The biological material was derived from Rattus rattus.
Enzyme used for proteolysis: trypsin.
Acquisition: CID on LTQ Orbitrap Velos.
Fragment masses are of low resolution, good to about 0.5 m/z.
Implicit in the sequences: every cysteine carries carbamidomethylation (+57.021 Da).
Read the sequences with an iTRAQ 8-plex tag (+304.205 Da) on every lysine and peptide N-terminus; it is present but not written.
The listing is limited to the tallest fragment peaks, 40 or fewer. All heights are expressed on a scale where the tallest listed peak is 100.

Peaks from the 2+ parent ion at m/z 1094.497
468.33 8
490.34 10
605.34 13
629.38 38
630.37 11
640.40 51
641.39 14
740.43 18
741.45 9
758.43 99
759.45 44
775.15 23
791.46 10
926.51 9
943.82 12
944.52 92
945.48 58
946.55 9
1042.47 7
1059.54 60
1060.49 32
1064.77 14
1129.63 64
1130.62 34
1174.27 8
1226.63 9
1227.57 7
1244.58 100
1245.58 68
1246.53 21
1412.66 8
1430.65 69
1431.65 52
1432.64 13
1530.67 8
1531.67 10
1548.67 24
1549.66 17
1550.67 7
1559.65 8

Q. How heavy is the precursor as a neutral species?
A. M = (m/z − 1.00728) × 2 = 2186.979 Da.

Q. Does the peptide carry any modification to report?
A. No, there is none to report.

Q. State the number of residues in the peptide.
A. It contains 16 residues.

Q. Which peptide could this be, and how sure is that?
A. YGDFRADDADEFGYSR (99%)

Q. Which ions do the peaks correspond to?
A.
mz,ion
1244.58,b8
758.43,y6
944.52,y8
1430.65,b10
1245.58,y11
1129.63,b7
1059.54,y9
945.48,y8 M+1
1431.65,b10 M+1
640.40,b3
759.45,y6 M+1
629.38,y5
1130.62,b7 M+1
1060.49,y9 M+1
1548.67,y13
775.15,y13++
1246.53,y11 M+1
740.43,y6-H2O
1549.66,y13 M+1
641.39,b3 M+1
630.37,y5 M+1
1531.67,y13-NH3
926.51,b5-NH3 or y8-H2O
741.45,y6-H2O M+1
1226.63,b8-H2O
1412.66,b10-H2O
468.33,b1
1530.67,y13-H2O
1559.65,b11
1042.47,y9-NH3

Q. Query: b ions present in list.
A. b1, b3, b7, b8, b10 and b11.

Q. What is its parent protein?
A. Staphylococcal nuclease domain-containing protein 1 (Snd1, Q66X93, Rattus norvegicus), residues 894 to 909.